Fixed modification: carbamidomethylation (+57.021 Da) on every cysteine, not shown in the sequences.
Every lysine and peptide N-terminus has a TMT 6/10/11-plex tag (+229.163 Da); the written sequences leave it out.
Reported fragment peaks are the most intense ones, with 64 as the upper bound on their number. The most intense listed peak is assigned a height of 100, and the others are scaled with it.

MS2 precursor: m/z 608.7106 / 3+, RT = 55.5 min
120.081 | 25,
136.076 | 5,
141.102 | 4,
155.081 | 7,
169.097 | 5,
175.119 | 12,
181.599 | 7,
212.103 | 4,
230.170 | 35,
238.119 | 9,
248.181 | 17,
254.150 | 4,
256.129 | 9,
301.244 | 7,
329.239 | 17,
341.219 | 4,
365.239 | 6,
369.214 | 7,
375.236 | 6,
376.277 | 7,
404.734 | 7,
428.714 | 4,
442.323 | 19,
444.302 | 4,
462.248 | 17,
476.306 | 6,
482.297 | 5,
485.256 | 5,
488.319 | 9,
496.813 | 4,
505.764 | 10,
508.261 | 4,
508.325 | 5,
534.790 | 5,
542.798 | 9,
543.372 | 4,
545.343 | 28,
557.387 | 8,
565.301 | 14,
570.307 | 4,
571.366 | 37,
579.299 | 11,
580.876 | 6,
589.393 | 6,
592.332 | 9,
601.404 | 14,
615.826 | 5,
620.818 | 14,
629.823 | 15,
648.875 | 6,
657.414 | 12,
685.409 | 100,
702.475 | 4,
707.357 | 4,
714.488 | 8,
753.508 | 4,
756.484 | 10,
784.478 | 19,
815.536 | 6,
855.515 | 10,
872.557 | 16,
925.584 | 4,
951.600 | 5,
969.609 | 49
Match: VLENVAPGTLLLTVR 0.99
Mods: only the fixed ones; Chemical formula: C80[13C]4H147N20[15N]O23; Calculated monoisotopic mass: 1823.1083 Da; Error: +0.9 ppm; Backbone bonds with an ion: 13 of 14; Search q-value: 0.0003; Stretches of unproven order: T13-V14
Fragment ions: b4 = 685.409 | y9 = 969.609 | b3 = 571.366 | intact tag = 230.170 | b5 = 784.478 | b2 = 442.323 | b1 = 329.239 | y8 = 872.557 | y5 = 601.404 | y1 = 175.119 | a4 = 657.414 | b6 = 855.515 | a5 = 756.484 | int PGT = 256.129 | y4 = 488.319 | int PGT-H2O = 238.119 | y6 = 714.488 | int PGTL = 369.214 | int PG = 155.081 | a1 = 301.244 | y7 = 815.536 | y3 = 375.236 | y9-H2O 2+ = 476.306 | y9-H2O = 951.600 | int PGTLL = 482.297 | int AP = 169.097 | int AP-CO = 141.102 | a3 = 543.372

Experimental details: The sample was sourced from Rattus norvegicus. Recorded for this sample: material: whole brain. Digestion was done with trypsin. How were the spectra acquired? On Orbitrap Fusion, using HCD.